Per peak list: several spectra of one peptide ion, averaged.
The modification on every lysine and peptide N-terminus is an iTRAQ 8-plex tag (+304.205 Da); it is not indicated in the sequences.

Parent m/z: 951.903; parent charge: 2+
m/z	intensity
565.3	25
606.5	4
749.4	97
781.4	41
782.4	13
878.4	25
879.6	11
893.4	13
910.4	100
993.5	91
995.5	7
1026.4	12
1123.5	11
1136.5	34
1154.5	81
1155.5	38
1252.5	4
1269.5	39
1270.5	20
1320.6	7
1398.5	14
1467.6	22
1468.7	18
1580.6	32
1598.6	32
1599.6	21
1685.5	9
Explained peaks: 565.3 (y5); 606.5 (a3); 749.4 (b4); 781.4 (y7); 782.4 (y7 isotope); 878.4 (b5); 879.6 (b5 isotope); 893.4 (y8-NH3); 910.4 (y8); 993.5 (b6); 1154.5 (y10); 1155.5 (y10 isotope); 1252.5 (y11-NH3); 1269.5 (y11); 1270.5 (y11 isotope); 1320.6 (b9-H2O); 1398.5 (y12); 1467.6 (b10); 1468.7 (b10 isotope)
Top candidate: EAEDEDESEESSSR
Match confidence: almost certain
Competing matches: -
Mods: only the fixed ones; Elemental formula: C66[13C]7H115N20[15N]O38; Theoretical neutral mass: 1901.7917 Da; Order not fixed by the main ion series: E1-A2, S8-E9, S11-R14

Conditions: The sample is from Arabidopsis thaliana. Ion dissociation was performed by CID. Expect fragment mass errors of up to 0.5 m/z.